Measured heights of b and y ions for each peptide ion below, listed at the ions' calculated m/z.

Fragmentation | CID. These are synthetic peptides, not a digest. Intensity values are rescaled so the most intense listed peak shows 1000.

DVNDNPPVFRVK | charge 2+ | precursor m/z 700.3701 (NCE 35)
```
[215.103,33] [b2]
[246.181,12] [y2]
[329.146,53] [b3]
[373.240,44] [y6^2]
[402.282,85] [y3]
[421.766,134] [y7^2]
[444.173,130] [b4]
[478.787,331] [y8^2]
[536.301,45] [y9^2]
[549.351,159] [y4]
[558.215,114] [b5]
[577.783,20] [b10^2]
[593.322,274] [y10^2]
[627.317,26] [b11^2]
[642.857,389] [y11^2]
[648.419,83] [y5]
[655.268,60] [b6]
[745.472,272] [y6]
[752.321,9] [b7]
[842.525,1000] [y7]
[851.389,28] [b8]
[956.568,385] [y8]
[998.458,21] [b9]
[1071.595,49] [y9]
[1154.559,38] [b10]
[1185.637,22] [y10]
[1253.627,46] [b11]
[1284.706,1] [y11]
```

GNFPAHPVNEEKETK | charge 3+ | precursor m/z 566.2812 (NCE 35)
```
[172.072,34] [b2]
[189.105,1] [y3^2]
[248.160,53] [y2]
[253.153,2] [y4^2]
[317.674,9] [y5^2]
[319.140,57] [b3]
[361.174,1] [b7^2]
[377.203,3] [y3]
[382.195,3] [y6^2]
[416.193,2] [b4]
[439.217,5] [y7^2]
[487.230,13] [b5]
[505.298,8] [y4]
[532.251,2] [b10^2]
[537.277,44] [y9^2]
[596.773,3] [b11^2]
[605.807,42] [y10^2]
[624.289,9] [b6]
[634.341,6] [y5]
[641.325,32] [y11^2]
[660.820,7] [b12^2]
[689.852,1000] [y12^2]
[721.342,1] [b7]
[725.341,130] [b13^2]
[763.383,312] [y6]
[763.386,312] [y13^2]
[775.865,5] [b14^2]
[820.407,2] [y14^2]
[820.410,2] [b8]
[877.426,7] [y7]
[934.453,2] [b9]
[976.495,1] [y8]
[1063.496,3] [b10]
[1073.547,15] [y9]
[1192.538,1] [b11]
[1210.606,1] [y10]
```

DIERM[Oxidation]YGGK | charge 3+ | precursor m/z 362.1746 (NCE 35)
```
[102.571,1] [y2^2]
[131.081,2] [y3^2]
[147.113,16] [y1]
[204.134,3] [y2]
[212.613,3] [y4^2]
[229.118,91] [b2]
[257.635,9] [b4^2]
[261.156,25] [y3]
[286.131,13] [y5^2]
[331.152,25] [b5^2]
[364.181,4] [y6^2]
[412.684,21] [b6^2]
[424.219,30] [y4]
[428.703,1000] [y7^2]
[441.195,8] [b7^2]
[469.705,31] [b8^2]
[485.245,16] [y8^2]
[514.262,26] [b4]
[571.254,5] [y5]
[661.297,2] [b5]
[727.356,1] [y6]
[824.361,1] [b6]
[856.398,1] [y7]
```

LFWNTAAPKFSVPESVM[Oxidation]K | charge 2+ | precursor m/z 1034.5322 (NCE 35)
```
[294.148,18] [y2]
[393.217,13] [y3]
[447.239,15] [b3]
[480.249,89] [y4]
[515.279,5] [b9^2]
[520.260,2] [y9^2]
[561.282,33] [b4]
[584.308,5] [y10^2]
[588.814,4] [b10^2]
[609.291,16] [y5]
[632.330,10] [b11^2]
[632.834,10] [y11^2]
[662.330,44] [b5]
[668.352,5] [y12^2]
[703.871,15] [y13^2]
[706.344,602] [y6]
[730.390,9] [b13^2]
[733.367,65] [b6]
[754.395,32] [y14^2]
[804.404,136] [b7]
[805.412,110] [y7]
[811.416,69] [y15^2]
[838.428,11] [b15^2]
[887.962,11] [b16^2]
[892.444,103] [y8]
[901.457,8] [b8]
[961.479,32] [b17^2]
[977.990,46] [y17^2]
[1029.552,1] [b9]
[1039.513,27] [y9]
[1167.608,32] [y10]
[1176.620,95] [b10]
[1263.652,51] [b11]
[1264.661,1000] [y11]
[1335.698,369] [y12]
[1362.720,535] [b12]
[1406.735,172] [y13]
[1459.773,6] [b13]
[1507.782,64] [y14]
[1588.816,131] [b14]
[1621.825,26] [y15]
[1675.848,20] [b15]
[1774.916,104] [b16]
[1807.905,4] [y16]
[1921.952,9] [b17]
```

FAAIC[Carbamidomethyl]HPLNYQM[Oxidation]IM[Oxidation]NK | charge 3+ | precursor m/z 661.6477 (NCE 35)
```
[219.113,246] [b2]
[261.141,29] [y4^2]
[261.156,29] [y2]
[290.150,151] [b3]
[350.665,4] [b6^2]
[398.688,66] [y6^2]
[403.234,73] [b4]
[408.191,61] [y3]
[455.734,35] [b8^2]
[480.220,125] [y7^2]
[512.755,62] [b9^2]
[521.275,100] [y4]
[537.241,75] [y8^2]
[563.265,52] [b5]
[593.783,58] [y9^2]
[594.287,160] [b10^2]
[642.310,228] [y10^2]
[668.311,108] [y5]
[700.324,82] [b6]
[710.839,148] [y11^2]
[731.834,152] [b12^2]
[790.855,1000] [y12^2]
[796.369,129] [y6]
[797.376,70] [b7]
[847.397,843] [y13^2]
[861.894,99] [b14^2]
[910.460,64] [b8]
[918.434,356] [y15^2]
[918.915,356] [b15^2]
[959.432,51] [y7]
[1024.503,60] [b9]
[1073.475,22] [y8]
[1186.559,3] [y9]
[1187.567,13] [b10]
[1283.612,24] [y10]
[1315.625,3] [b11]
[1420.671,3] [y11]
[1462.661,1] [b12]
[1722.780,1] [b14]
```